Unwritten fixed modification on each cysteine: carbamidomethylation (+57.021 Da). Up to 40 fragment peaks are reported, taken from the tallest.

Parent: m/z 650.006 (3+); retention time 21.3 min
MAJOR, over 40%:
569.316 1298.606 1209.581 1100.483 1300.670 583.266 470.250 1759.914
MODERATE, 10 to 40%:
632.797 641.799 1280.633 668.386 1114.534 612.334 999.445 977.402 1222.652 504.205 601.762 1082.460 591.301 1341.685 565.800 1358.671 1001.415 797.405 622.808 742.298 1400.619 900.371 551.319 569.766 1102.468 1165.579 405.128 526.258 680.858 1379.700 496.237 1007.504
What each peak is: 470.25 (y(4)), 569.32 (y(5) +V), 668.39 (y(6) +V), 1222.65 (y(12)), 1759.91 (y(16)), 1209.58 (b(11)), 1280.63 (b(12) +A), 1379.70 (b(13) +V), 1341.69 (y(13)-18)
Putative IDs: {"STTWLHPVTGEAVVTGHR": "fairly high"}
Chemical formula: C86H134N26O26; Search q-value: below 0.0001; Taxon: Homo sapiens; Precursor neutral mass: 1946.996 Da; Order not fixed by the main ion series: S1-T2, T3-H6, P7-E11, T15-R18

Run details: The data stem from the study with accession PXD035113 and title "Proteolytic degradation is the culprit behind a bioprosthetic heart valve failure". The material is from Homo sapiens. Peptides were generated by digestion with trypsin. The instrument used was maXis.